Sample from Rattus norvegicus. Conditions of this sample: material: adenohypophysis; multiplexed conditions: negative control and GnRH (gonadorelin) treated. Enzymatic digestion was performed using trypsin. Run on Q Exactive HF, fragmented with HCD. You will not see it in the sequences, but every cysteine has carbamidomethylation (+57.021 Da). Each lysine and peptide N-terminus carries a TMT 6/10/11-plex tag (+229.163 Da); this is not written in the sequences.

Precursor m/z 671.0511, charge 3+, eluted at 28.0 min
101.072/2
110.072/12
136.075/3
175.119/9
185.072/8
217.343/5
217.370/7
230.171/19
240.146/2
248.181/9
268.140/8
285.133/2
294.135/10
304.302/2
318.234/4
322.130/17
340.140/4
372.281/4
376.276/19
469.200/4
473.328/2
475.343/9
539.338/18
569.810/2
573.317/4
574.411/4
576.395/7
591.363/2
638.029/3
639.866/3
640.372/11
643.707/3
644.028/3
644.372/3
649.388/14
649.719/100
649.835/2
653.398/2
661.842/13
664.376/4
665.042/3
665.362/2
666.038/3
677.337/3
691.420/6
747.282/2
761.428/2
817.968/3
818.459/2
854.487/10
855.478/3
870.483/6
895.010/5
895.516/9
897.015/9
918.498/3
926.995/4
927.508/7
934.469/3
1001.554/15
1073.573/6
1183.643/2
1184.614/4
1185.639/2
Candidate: M[+15.9949]ISEIDKEGTGK
Assignment confidence: 0.90
Lower-ranked matches: -
Modified residues: oxidation on M1
Intensity explained: 37%
Measured neutral mass: 2010.131 Da
Interpreted peaks:
230.171  tag ion
376.276  y1
539.338  y6^2+
591.363  y4
649.719  p-64^3+
653.398  y8^2+
665.042  p-18^3+
665.362  p-17^3+
761.428  y10^2+
817.968  y11^2+
934.469  b6